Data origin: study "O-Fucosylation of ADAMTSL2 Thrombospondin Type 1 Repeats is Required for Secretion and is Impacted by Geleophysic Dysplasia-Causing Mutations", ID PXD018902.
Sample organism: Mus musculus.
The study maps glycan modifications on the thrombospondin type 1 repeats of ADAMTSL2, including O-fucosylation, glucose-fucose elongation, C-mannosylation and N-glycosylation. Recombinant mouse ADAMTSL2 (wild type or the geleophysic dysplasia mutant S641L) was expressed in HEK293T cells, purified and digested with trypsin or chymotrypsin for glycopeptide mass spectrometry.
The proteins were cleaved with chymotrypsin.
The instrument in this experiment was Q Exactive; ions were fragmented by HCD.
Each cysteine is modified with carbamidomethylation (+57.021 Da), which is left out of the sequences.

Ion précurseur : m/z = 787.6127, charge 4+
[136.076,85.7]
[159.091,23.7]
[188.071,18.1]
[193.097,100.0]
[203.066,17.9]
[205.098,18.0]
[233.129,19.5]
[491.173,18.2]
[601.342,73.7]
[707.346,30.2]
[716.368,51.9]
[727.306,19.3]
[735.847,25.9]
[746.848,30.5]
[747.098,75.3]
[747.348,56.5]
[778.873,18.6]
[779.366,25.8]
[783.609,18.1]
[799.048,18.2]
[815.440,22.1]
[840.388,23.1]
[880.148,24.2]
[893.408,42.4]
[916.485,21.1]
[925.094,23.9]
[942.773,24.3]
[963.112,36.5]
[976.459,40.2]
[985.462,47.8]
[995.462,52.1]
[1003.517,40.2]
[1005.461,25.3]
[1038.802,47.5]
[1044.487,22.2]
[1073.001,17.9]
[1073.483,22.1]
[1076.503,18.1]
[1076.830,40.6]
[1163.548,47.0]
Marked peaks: none
Sequence: none found